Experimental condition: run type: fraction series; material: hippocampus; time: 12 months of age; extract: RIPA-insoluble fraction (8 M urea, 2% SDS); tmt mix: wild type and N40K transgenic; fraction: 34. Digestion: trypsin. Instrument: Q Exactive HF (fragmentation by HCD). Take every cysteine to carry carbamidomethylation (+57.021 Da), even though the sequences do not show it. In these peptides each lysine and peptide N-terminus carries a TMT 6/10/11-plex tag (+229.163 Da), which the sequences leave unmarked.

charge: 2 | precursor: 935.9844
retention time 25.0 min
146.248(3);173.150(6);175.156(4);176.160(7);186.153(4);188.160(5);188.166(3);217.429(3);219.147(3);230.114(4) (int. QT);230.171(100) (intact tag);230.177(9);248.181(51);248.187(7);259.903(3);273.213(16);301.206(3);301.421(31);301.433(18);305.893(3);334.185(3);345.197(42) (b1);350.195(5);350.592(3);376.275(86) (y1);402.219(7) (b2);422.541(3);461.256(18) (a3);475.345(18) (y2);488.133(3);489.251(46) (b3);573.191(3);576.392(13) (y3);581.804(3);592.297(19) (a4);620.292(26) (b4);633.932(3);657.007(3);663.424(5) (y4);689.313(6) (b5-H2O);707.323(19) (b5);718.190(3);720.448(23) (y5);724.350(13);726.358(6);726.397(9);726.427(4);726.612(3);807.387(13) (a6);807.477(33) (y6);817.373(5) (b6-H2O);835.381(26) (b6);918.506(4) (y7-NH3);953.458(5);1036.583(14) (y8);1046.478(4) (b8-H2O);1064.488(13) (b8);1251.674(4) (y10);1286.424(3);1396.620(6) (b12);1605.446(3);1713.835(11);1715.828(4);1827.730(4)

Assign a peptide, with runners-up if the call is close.
1. DGSMSQTQSGSTVK, 0.99

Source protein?
Protease 1 (P15636, Achromobacter lyticus), residues 298 to 311.

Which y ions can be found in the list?
y1, y2, y3, y4, y5, y6, y8 and y10.

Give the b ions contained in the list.
b1, b2, b3, b4, b5, b6, b8 and b12.